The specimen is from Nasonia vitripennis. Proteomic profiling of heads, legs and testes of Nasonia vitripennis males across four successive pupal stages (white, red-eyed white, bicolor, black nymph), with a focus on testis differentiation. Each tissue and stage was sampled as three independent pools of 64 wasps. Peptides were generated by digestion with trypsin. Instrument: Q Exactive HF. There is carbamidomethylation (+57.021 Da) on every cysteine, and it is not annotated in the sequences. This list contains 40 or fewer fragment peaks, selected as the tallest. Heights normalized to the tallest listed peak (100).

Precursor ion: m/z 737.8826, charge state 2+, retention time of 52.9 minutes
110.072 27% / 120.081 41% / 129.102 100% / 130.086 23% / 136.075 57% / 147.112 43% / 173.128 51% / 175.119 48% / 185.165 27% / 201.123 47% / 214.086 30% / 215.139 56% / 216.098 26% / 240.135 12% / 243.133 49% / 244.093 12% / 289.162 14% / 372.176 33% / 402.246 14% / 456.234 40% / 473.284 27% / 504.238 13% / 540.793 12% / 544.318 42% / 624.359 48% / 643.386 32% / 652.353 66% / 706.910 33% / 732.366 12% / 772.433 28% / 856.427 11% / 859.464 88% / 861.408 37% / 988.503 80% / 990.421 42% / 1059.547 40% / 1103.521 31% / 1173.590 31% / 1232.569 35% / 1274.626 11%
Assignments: 173.128 (a2), 175.119 (y1), 201.123 (b2), 289.162 (y2), 402.246 (y3), 473.284 (y4), 544.318 (y5), 643.386 (y6), 772.433 (y7), 859.464 (y8), 988.503 (y9), 1059.547 (y10), 1173.590 (y11), 1274.626 (y12)
Best match: SLTNAESEVAALNR (90%)
Modifications: none
Formula: C60H103N19O24
Explained intensity: 38%
Bond coverage: 12 of 13
Neutral mass: 1473.751 Da
Stretches of unproven order: S1-L2